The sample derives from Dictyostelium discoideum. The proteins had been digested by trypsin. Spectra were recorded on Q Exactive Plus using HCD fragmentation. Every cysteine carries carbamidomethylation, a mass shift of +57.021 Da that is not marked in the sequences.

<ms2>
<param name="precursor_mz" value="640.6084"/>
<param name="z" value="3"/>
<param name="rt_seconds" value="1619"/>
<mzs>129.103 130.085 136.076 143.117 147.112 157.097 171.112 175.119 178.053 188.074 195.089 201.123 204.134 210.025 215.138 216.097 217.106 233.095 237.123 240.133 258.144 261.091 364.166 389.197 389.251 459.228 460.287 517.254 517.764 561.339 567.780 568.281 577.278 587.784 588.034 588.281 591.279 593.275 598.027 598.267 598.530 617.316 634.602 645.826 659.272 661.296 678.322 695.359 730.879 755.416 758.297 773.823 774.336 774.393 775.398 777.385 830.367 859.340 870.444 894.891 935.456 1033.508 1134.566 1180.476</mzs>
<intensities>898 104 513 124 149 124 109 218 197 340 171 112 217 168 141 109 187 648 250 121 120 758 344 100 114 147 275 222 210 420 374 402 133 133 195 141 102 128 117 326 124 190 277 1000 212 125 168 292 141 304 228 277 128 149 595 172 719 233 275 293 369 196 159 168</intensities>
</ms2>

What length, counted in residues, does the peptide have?
Residues: 16.

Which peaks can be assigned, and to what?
[(129.103, "y1-H2O"), (130.085, "y1-NH3"), (136.076, "imm Y"), (147.112, "y1"), (204.134, "y2"), (233.095, "a2"), (261.091, "b2"), (364.166, "y3"), (598.267, "y5"), (634.602, "parent-H2O^3"), (659.272, "y11^2"), (758.297, "y6"), (773.823, "y13^2"), (830.367, "y14^2"), (859.340, "y7"), (894.891, "y15^2"), (1180.476, "y10")]

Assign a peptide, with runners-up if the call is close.
MEITQHGTYTCSFCGK - near certain

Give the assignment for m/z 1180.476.
m/z: 1180.476 | Ion: y10 | Description: the last 10 residues (GTYTCSFCGK), charge 1+

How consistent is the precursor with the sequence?
Error in ppm: +1.1 (calculated m/z 640.6077).

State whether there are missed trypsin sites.
No missed sites.

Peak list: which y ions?
y1, y2, y3, y5, y6, y7, y10, y11, y13, y14 and y15.